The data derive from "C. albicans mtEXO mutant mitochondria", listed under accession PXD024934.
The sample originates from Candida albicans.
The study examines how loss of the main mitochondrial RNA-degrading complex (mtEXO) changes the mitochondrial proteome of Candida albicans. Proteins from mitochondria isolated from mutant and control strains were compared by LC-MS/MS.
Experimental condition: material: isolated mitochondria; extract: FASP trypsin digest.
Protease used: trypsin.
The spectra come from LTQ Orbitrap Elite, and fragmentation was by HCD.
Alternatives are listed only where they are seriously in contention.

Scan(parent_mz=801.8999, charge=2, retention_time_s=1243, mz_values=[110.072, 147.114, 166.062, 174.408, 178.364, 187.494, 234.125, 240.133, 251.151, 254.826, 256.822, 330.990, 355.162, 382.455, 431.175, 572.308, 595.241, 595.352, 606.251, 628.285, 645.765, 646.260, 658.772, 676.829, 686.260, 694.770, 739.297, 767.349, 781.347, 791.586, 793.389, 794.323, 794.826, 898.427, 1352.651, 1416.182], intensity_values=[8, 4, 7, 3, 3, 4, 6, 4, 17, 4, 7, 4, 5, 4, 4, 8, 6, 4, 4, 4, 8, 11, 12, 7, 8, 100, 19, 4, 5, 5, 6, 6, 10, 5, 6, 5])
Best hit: LHPDKNPNDPDAAAK
Posterior probability: 90%
Lower-ranked matches: n/a
PTMs: none
Formula: C68H107N21O24
Precursor mass error: +3.4 ppm
Cleavages seen: 4 of 14
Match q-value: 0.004
Source protein: Djp1p (DJP1, A0A1D8PEX2)
Measured neutral mass: 1601.785 Da
Annotation: 110.072: H immonium, 147.114: y1, 251.151: b2, 572.308: y6, 676.829: y13++, 793.389: precursor-NH3++, 898.427: y9, 1352.651: y13